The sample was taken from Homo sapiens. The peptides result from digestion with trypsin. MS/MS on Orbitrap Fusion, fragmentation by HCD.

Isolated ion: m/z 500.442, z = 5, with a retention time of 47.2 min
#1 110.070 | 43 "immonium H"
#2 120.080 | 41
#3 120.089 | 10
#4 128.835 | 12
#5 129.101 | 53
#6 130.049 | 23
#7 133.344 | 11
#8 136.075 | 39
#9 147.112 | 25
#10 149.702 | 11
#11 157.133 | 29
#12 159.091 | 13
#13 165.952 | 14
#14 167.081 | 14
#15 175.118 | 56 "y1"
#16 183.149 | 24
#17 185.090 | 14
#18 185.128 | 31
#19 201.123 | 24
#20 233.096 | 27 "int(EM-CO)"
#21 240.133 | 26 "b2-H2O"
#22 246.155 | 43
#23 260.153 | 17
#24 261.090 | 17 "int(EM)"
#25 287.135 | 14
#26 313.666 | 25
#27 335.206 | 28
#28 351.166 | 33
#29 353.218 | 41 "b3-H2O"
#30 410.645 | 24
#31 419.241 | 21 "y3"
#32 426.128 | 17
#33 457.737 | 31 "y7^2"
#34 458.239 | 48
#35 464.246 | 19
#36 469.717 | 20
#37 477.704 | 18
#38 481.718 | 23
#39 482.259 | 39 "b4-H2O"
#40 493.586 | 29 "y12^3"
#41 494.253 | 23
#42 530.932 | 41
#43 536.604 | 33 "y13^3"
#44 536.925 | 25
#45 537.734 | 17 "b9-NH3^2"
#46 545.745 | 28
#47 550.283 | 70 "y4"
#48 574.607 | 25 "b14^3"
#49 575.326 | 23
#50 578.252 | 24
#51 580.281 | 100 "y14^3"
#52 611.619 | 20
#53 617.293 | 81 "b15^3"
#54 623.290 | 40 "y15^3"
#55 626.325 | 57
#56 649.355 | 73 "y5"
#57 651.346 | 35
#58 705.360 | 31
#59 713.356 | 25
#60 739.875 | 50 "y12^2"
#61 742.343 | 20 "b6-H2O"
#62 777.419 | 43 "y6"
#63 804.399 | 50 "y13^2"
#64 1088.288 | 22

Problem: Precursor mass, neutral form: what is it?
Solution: 2497.174 Da, the result of (m/z minus 1.00728) times 5.

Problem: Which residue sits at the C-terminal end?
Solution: That is arginine (R).

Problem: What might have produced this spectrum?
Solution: EKLEMEMEAARHEHQVMLMR - very high, 99%

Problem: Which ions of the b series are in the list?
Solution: b14 and b15.